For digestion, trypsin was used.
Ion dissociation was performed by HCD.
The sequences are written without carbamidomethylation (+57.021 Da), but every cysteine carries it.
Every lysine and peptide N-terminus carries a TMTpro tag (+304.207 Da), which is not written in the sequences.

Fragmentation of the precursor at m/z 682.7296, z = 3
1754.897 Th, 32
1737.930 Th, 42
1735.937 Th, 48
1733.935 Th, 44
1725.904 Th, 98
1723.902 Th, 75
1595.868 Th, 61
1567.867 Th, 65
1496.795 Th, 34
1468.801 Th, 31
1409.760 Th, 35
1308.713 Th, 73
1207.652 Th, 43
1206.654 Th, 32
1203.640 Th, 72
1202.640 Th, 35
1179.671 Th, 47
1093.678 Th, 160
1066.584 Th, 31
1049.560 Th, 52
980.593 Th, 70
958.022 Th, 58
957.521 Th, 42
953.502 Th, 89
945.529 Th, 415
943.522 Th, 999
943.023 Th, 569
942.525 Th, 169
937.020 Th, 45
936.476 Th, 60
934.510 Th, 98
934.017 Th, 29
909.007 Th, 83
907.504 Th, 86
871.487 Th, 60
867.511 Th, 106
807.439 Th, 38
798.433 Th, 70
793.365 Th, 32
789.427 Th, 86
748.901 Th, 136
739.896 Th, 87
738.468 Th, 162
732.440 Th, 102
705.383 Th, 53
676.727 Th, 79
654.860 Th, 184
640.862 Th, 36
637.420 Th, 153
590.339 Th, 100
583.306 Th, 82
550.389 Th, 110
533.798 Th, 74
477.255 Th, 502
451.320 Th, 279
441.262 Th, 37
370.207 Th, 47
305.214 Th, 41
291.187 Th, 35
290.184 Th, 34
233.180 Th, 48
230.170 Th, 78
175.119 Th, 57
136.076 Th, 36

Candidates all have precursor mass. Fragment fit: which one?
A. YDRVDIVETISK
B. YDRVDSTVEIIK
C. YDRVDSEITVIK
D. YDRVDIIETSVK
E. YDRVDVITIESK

Best fit: D
The number of matched b and y ions is 13 for A, 9 for B, 9 for C, 24 for D and 10 for E.

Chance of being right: 0.99
What each peak is: 477.255 = b5++, 451.320 = y1, 654.860 = b8++, 738.468 = y4, 1093.678 = y7, 637.420 = y3, 748.901 = b10++, 550.389 = y2, 867.511 = y5, 732.440 = y10++, 590.339 = b7++, 953.502 = b5, 739.896 = b10-H2O++, 789.427 = b11-H2O++, 583.306 = b2, 676.727 = precursor-H2O+++, 533.798 = b6++, 1308.713 = b8, 980.593 = y6, 798.433 = b11++, 1567.867 = a11, 1595.868 = b11, 936.476 = b5-NH3, 705.383 = b9++, 1049.560 = b6-NH3, 370.207 = b3++, 1179.671 = b7, 305.214 = cleaved tag, 136.076 = Imm-Y, 1409.760 = b9, 1496.795 = b10, 1468.801 = a10, 1066.584 = b6